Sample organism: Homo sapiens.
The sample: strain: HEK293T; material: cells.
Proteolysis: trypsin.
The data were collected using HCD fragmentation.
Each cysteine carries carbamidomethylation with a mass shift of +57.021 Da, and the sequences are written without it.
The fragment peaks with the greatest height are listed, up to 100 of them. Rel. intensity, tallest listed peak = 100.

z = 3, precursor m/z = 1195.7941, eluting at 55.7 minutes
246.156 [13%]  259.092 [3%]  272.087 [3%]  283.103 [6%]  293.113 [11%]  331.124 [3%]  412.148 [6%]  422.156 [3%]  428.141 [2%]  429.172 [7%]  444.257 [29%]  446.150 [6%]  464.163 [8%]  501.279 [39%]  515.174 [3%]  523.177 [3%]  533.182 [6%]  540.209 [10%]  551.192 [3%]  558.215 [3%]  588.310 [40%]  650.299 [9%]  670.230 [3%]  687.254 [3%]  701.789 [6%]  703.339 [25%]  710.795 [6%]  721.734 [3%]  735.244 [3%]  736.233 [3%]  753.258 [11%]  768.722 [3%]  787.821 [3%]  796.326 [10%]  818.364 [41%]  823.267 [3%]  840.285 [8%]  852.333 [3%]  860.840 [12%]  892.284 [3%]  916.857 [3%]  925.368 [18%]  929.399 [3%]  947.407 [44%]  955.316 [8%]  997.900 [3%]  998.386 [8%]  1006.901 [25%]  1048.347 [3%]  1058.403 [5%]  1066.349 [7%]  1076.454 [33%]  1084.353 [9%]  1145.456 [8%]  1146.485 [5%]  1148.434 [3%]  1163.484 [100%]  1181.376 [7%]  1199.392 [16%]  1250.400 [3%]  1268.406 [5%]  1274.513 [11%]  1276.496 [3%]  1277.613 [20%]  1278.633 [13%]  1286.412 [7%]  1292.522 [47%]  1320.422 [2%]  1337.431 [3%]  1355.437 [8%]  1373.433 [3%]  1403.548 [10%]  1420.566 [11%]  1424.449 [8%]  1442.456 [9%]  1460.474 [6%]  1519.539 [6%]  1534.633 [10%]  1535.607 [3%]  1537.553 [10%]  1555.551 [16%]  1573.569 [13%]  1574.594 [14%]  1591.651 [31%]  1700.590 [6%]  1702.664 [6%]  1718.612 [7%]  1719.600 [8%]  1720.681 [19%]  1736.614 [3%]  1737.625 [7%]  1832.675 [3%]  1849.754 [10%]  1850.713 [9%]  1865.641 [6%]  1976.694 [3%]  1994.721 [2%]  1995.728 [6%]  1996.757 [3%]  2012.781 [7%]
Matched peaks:
246.16 y2 +AR
444.26 y4 +PT
501.28 y5 +G
588.31 y6 +S
703.34 y7 +D
818.36 y8 +D
947.41 y9 +E
1076.45 y10 +E
1163.48 y11 +S
1292.52 y12 +E
1420.57 y13 +Q
710.80 y13^2+
1534.63 y14 +N
1591.65 y15 +G
796.33 y15^2+
1720.68 y16 +E
860.84 y16^2+
1849.75 y17 +E
925.37 y17^2+
2012.78 y18 +Y
1006.90 y18^2+
464.16 b5
551.19 b6 +S
753.26 b8 +SD
840.29 b9 +S
955.32 b10 +D
1084.35 b11 +E
1199.39 b12 +D
1286.41 b13 +S
1373.43 b14 +S
1460.47 b15 +S
1573.57 b16 +L
1736.61 b17 +Y
1865.64 b18 +E
1994.72 b19 +E
929.40 y9-H2O
1145.46 y11-H2O
1274.51 y12-H2O
1403.55 y13-NH3
701.79 y13-H2O^2+
1574.59 y15-NH3
787.82 y15-NH3^2+
1702.66 y16-H2O
852.33 y16-NH3^2+
1832.68 y17-NH3
916.86 y17-NH3^2+
997.90 y18-H2O^2+
998.39 y18-NH3^2+
331.12 b4-H2O
446.15 b5-H2O
533.18 b6-H2O
735.24 b8-H2O
1066.35 b11-H2O
1181.38 b12-H2O
1268.41 b13-H2O
1355.44 b14-H2O
1442.46 b15-H2O
1555.55 b16-H2O
1718.61 b17-H2O
1976.69 b19-H2O
259.09 int. EE
293.11 int. YE
422.16 int. YEE
429.17 int. EGNQ
1719.60 b17-H2O iso1
1995.73 b19 iso1
First choice: SSSSDSSDSDEDSSSLYEEGNQESEEDDSGPTAR, probability 0.99
Modified residues: none
Calculated monoisotopic mass: 3584.3426 Da
Protein: GPALPP motifs-containing protein 1 (GPALPP1, Q8IXQ4)
Residues the ladder does not order: S1-D5, S7-D8, P31-T32, A33-R34